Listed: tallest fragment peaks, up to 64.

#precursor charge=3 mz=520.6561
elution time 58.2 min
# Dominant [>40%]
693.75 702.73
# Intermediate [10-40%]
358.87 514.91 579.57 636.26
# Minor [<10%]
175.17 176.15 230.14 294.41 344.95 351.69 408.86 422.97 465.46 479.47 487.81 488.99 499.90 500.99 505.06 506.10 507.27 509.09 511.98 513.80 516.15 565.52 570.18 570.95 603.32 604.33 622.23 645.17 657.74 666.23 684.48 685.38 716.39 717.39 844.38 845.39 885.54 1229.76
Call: (tmt)-K(tmt)EQLSLLDR - near certain
Mods: a TMT 6/10/11-plex tag on the N-terminus and a TMT 6/10/11-plex tag on K1
Formula: C63[13C]8H124N16[15N]2O20
Calculated monoisotopic mass: 1558.9448 Da
Precursor error: +1.0 ppm
Protein's organism: Homo sapiens
Stretches of unproven order: K1-L4, S5-L6
Assignments:
y1 175.17
y5 603.32
b4++ 479.47
b6++ 579.57
b7++ 636.26
b8++ 693.75
b5-H2O++ 513.80
y6++ or b2++ 358.87
y7++ or b3++ 422.97
precursor-H2O+++ 514.91
y5 iso1 604.33

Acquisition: Origin (species): Homo sapiens. Sample conditions: material: bronchoalveolar lavage fluid supernatant; mixed groups: active TB pretreatment and end of treatment in one TMT set; extract: albumin and IgG depleted, C18 StageTip fractionated peptides; fraction: fraction 6. Protein cleavage by trypsin. Data were collected with CID fragmentation on Orbitrap Fusion Lumos. Low-resolution MS/MS; allow 0.5 m/z on fragment masses.